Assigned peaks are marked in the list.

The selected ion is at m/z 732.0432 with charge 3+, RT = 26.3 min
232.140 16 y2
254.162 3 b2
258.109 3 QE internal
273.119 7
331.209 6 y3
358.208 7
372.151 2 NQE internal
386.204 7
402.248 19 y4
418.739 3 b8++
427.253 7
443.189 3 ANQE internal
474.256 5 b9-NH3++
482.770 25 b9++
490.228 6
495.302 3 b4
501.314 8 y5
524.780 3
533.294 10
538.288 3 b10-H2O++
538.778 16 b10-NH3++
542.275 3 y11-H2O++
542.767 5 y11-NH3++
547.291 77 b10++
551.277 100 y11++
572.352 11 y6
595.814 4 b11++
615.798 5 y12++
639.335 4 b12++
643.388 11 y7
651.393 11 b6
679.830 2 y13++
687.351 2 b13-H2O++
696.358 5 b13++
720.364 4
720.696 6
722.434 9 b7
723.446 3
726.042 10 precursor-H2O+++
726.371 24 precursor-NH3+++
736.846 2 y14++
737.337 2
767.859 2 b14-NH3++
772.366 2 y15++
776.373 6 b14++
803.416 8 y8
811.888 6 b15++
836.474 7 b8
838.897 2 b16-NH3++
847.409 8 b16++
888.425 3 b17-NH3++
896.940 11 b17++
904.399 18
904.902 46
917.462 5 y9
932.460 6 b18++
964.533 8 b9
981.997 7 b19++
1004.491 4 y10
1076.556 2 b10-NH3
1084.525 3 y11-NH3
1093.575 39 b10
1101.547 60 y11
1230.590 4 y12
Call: RPLQGVANQEPSNC[+57.0215]AAVAVGR
Assignment confidence: 99%
Formula: C90H152N32O30S
Theoretical neutral mass: 2193.1073 Da
Measured neutral mass: 2193.108 Da

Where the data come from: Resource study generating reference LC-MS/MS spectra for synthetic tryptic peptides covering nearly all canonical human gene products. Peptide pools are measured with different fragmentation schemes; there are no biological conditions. The sample: run type: standard. Fragmentation | HCD. Origin: chemical peptide synthesis.